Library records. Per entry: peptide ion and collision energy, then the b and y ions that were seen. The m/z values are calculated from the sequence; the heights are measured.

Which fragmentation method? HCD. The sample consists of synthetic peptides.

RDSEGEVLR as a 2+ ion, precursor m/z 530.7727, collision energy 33
175.119, 100 = y1 / 272.135, 9 = b2 / 288.203, 6 = y2
387.271, 17 = y3 / 488.210, 15 = b4 / 573.336, 18 = y5
674.274, 36 = b6 / 773.342, 32 = b7 / 789.410, 23 = y7
886.427, 39 = b8 / 904.437, 24 = y8

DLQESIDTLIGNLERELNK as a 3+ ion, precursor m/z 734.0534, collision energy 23
229.118, 23 = b2 / 261.156, 1 = y2 / 357.177, 16 = b3
486.219, 12 = b4 / 536.791, 2 = y9++ / 573.251, 4 = b5
593.333, 2 = y10++ / 649.875, 1 = y11++ / 700.399, 5 = y12++
757.912, 25 = y13++ / 814.454, 18 = y14++ / 857.970, 53 = y15++
922.492, 100 = y16++ / 986.521, 64 = y17++

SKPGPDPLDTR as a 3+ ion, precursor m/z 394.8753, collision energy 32
175.119, 15 = y1 / 216.134, 14 = b2 / 234.134, 2 = b5++
276.167, 100 = y2 / 291.648, 2 = b6++ / 301.169, 19 = y5++
370.208, 5 = b4 / 391.194, 36 = y3 / 407.209, 2 = y7++
484.246, 2 = y9++ / 504.278, 22 = y4 / 582.288, 14 = b6
601.330, 54 = y5 / 679.341, 1 = b7 / 716.357, 4 = y6
813.410, 2 = y7 / 870.432, 5 = y8

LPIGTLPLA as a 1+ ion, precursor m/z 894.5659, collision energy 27
211.144, 11 = b2 / 300.192, 30 = y3 / 324.228, 5 = b3
381.250, 4 = b4 / 413.276, 10 = y4 / 482.297, 39 = b5
571.345, 3 = y6 / 595.381, 100 = b6 / 684.429, 2 = y7
692.434, 5 = b7 / 781.482, 7 = y8 / 805.518, 13 = b8

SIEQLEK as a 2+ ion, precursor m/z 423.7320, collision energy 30
147.113, 12 = y1 / 201.123, 23 = b2 / 276.155, 15 = y2
330.166, 2 = b3 / 380.216, 2 = y6++ / 389.239, 20 = y3
517.298, 11 = y4 / 646.341, 100 = y5 / 759.425, 3 = y6

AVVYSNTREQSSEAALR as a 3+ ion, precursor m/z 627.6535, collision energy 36
171.113, 32 = b2 / 175.119, 14 = y1 / 270.181, 8 = b3
359.240, 2 = y3 / 430.277, 10 = y4 / 559.320, 2 = y5
573.797, 2 = y10++ / 624.321, 5 = y11++ / 646.352, 4 = y6
681.342, 12 = y12++ / 724.858, 67 = y13++ / 733.384, 7 = y7
797.379, 10 = b15++ / 806.390, 100 = y14++ / 855.924, 88 = y15++
861.442, 5 = y8 / 905.458, 2 = y16++ / 990.485, 7 = y9

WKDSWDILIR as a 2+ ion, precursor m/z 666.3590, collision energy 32
175.119, 14 = y1 / 288.203, 5 = y2 / 315.182, 10 = b2
401.287, 8 = y3 / 430.208, 9 = b3 / 514.371, 23 = y4
517.241, 2 = b4 / 573.319, 29 = y9++ / 629.398, 17 = y5
815.477, 12 = y6 / 818.347, 2 = b6 / 902.509, 31 = y7
1017.536, 100 = y8 / 1145.631, 10 = y9

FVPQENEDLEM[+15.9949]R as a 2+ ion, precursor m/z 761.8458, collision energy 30
175.119, 2 = y1 / 247.144, 4 = b2 / 322.154, 4 = y2
451.197, 3 = y3 / 564.281, 6 = y4 / 590.251, 3 = y9++
638.777, 100 = y10++ / 679.308, 5 = y5 / 688.312, 1 = y11++
808.351, 3 = y6 / 922.393, 10 = y7 / 1051.436, 19 = y8
1179.495, 5 = y9 / 1276.547, 12 = y10

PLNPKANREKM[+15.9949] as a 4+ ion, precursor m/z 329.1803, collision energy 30
166.053, 33 = y1 / 211.144, 51 = b2 / 212.099, 6 = y3++
275.671, 5 = b5++ / 290.150, 2 = y4++ / 294.148, 5 = y2
297.843, 6 = b8+++ / 311.190, 2 = b6++ / 325.187, 61 = b3
330.511, 22 = y8+++ / 340.858, 12 = b9+++ / 347.171, 6 = y5++
368.526, 8 = y9+++ / 382.690, 52 = y6++ / 383.556, 7 = b10+++
406.220, 16 = y10+++ / 422.240, 15 = b4 / 423.191, 2 = y3
446.737, 35 = y7++ / 495.263, 100 = y8++ / 552.285, 15 = y9++
579.292, 2 = y4 / 693.335, 11 = y5 / 764.372, 42 = y6
892.467, 8 = y7